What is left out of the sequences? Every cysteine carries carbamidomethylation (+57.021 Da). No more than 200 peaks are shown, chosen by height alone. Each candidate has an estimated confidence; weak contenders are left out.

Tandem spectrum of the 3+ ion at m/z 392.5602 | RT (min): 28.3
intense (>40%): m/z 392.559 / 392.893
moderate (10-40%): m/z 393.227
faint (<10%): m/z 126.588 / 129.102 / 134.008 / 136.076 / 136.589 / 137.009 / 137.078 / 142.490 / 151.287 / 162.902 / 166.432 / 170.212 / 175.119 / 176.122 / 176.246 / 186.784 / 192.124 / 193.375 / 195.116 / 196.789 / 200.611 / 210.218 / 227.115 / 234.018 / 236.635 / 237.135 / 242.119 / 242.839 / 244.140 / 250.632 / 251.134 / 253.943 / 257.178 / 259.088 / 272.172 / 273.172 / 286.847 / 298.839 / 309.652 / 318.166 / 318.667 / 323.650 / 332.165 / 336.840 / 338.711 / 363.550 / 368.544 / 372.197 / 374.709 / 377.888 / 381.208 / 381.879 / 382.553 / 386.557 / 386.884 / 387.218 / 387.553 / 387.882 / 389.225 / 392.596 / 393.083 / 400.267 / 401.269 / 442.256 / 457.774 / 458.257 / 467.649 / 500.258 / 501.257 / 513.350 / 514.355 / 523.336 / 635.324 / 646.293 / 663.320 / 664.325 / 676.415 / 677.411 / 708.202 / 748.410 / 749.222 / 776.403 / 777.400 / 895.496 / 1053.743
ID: SRQQYLKPR
Confidence: 0.99
Mods: none; Elemental formula: C51H86N18O14; Precursor mass error: +1.4 ppm; Protein: Pre-mRNA-splicing factor ATP-dependent RNA helicase-like protein cdc28 (cdc28, Q10752); Organism: Schizosaccharomyces pombe
Ion assignments:
136.076 Imm-Y
136.589 y2++
137.078 Imm-Y isotope
175.119 y1
176.122 y1 isotope
192.124 y3-NH3++
227.115 b2-NH3
242.119 b4-NH3++
244.140 b2
250.632 b4++
251.134 b4++ isotope
257.178 y4++
272.172 y2
273.172 y2 isotope
323.650 b5-NH3++
332.165 b5++
338.711 y5++
363.550 y8+++
372.197 b3
386.557 precursor-H2O+++
386.884 precursor-NH3+++
387.218 precursor-NH3+++ isotope
387.553 precursor-NH3+++ 2nd isotope
392.559 precursor+++
392.893 precursor+++ isotope
393.227 precursor+++ 2nd isotope
400.267 y3
401.269 y3 isotope
458.257 y7-NH3++
500.258 b4
501.257 b4 isotope
513.350 y4
514.355 y4 isotope
635.324 a5
646.293 b5-NH3
663.320 b5
664.325 b5 isotope
676.415 y5
748.410 a6
776.403 b6
777.400 b6 isotope

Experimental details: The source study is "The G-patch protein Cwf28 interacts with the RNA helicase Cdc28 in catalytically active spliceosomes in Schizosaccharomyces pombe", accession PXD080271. The sample was obtained from Schizosaccharomyces pombe. Conditions of this sample: strain: h- cwf28-TAP::KanMX4; genotype: Cwf28 C-terminally TAP-tagged; material: tandem affinity purification eluate from cells; treatment: bait: Cwf28-TAP; medium: YE + 5S, 32 °C; extract: tandem affinity purification, tryptic digest. Protein cleavage by trypsin. The peptide ions were fragmented by HCD; the mass spectrometer was LTQ Orbitrap Elite.